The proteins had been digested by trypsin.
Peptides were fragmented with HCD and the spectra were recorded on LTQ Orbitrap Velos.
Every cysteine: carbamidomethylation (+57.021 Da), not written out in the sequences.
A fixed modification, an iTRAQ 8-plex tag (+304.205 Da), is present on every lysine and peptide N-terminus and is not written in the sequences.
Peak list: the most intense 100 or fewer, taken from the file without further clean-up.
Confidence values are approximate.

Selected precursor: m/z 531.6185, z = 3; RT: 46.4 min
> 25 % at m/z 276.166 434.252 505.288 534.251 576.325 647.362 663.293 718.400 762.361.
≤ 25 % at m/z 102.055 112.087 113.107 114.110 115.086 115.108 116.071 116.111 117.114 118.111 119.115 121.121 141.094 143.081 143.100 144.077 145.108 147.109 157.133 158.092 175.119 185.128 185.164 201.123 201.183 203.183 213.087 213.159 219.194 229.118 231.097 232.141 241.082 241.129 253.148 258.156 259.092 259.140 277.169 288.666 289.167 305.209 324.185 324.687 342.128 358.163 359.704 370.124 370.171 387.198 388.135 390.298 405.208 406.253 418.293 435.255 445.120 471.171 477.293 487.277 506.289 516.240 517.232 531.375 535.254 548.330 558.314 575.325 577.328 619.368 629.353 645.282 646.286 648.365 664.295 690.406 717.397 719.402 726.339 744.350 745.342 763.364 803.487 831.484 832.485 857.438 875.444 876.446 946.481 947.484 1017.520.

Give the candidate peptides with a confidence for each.
EAAAALVEEETR
P(correct): 0.99

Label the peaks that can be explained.
175.12 → y1
276.17 → y2
405.21 → y3
534.25 → y4
663.29 → y5
762.36 → y6
875.44 → y7
946.48 → y8
1017.52 → y9
434.25 → b1
505.29 → b2
576.33 → b3
647.36 → b4
718.40 → b5
831.48 → b6
158.09 → y1-NH3
258.16 → y2-H2O
259.14 → y2-NH3
387.20 → y3-H2O
516.24 → y4-H2O
645.28 → y5-H2O
744.35 → y6-H2O
745.34 → y6-NH3
857.44 → y7-H2O
487.28 → b2-H2O
558.31 → b3-H2O
629.35 → b4-H2O
477.29 → a2
548.33 → a3
619.37 → a4
690.41 → a5
803.49 → a6
115.09 → internal AA-CO
143.08 → internal AA
157.13 → internal AL-CO
185.13 → internal AL
185.16 → internal LV-CO
201.12 → internal VE-CO
213.09 → internal ET-H2O
213.16 → internal LV
229.12 → internal VE
231.10 → internal ET
241.08 → internal EE-H2O
259.09 → internal EE
358.16 → internal VEE
370.12 → internal EEE-H2O
388.14 → internal EEE
102.06 → immonium E
112.09 → immonium R-NH3
305.21 → cleaved tag
113.11 → reporter
114.11 → reporter
115.11 → reporter
116.11 → reporter
117.11 → reporter
118.11 → reporter
119.12 → reporter
121.12 → reporter
277.17 → y2 isotope
435.26 → b1 isotope
506.29 → b2 isotope
535.25 → y4 isotope
577.33 → b3 isotope
646.29 → y5-H2O isotope
648.37 → b4 isotope
664.30 → y5 isotope
719.40 → b5 isotope
763.36 → y6 isotope
832.49 → b6 isotope
876.45 → y7 isotope
947.48 → y8 isotope

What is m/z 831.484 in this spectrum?
m/z 831.484, ion b6, the first 6 residues (EAAAAL), charge 1+.

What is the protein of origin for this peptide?
Pre-mRNA-splicing factor SPF27 (Bcas2, F7F5E6, Rattus norvegicus), residues 30 to 41.

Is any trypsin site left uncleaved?
None were missed.